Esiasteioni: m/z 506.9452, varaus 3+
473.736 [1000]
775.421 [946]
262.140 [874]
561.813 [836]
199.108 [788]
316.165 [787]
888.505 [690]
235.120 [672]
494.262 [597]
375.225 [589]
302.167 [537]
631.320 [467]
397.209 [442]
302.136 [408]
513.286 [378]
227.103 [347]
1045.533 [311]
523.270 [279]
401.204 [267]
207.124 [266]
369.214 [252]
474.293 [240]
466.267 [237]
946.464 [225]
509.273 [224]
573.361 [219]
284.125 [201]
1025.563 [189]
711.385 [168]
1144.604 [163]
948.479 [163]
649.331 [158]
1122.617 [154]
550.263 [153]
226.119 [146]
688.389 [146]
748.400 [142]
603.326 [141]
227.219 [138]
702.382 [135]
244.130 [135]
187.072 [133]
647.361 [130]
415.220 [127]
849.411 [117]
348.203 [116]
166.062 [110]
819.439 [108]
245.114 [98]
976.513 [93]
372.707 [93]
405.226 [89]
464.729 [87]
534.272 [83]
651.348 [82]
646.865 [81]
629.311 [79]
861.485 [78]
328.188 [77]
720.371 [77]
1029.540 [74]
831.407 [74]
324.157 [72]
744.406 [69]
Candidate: PEGLPHISDVVLDK, probability 99%
Mods: none
Chemical formula: C68H111N17O22
Theoretical neutral mass: 1517.8090 Da
Bond coverage: 12 of 13
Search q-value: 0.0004
Protein match: Eukaryotic translation initiation factor 4 gamma 1a isoform X1 (eif4g1a, A0A8M3B020)
Location: 664-677
Protein's organism: Danio rerio
Measured neutral mass: 1517.814 Da
What each peak is: 187.072 = int EG, 199.108 = a(2), 207.124 = int PH-CO, 227.103 = b(2), 235.120 = int PH, 244.130 = y(2)-H2O, 245.114 = y(2)-NH3, 262.140 = y(2), 284.125 = b(3), 302.136 = int SDV, 316.165 = b(6)^2, 328.188 = int VLD, 348.203 = int LPH, 369.214 = a(4), 372.707 = b(7)^2, 375.225 = y(3), 397.209 = b(4), 401.204 = int SDVV, 405.226 = int GLPH, 415.220 = int ISDV, 464.729 = b(9)-H2O^2, 466.267 = a(5), 473.736 = b(9)^2, 474.293 = y(4), 494.262 = b(5), 513.286 = y(9)^2, 523.270 = b(10)^2, 550.263 = int PHISD, 561.813 = y(10)^2, 573.361 = y(5), 603.326 = a(6), 631.320 = b(6), 646.865 = y(12)^2, 649.331 = int PHISDV, 688.389 = y(6), 702.382 = y(13)-H2O^2, 711.385 = y(13)^2, 744.406 = b(7), 775.421 = y(7), 888.505 = y(8), 946.464 = b(9), 1025.563 = y(9), 1045.533 = b(10), 1122.617 = y(10), 1144.604 = b(11)

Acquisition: Species of origin: Danio rerio. Protein digestion was performed with trypsin. Peptide fragmentation: HCD.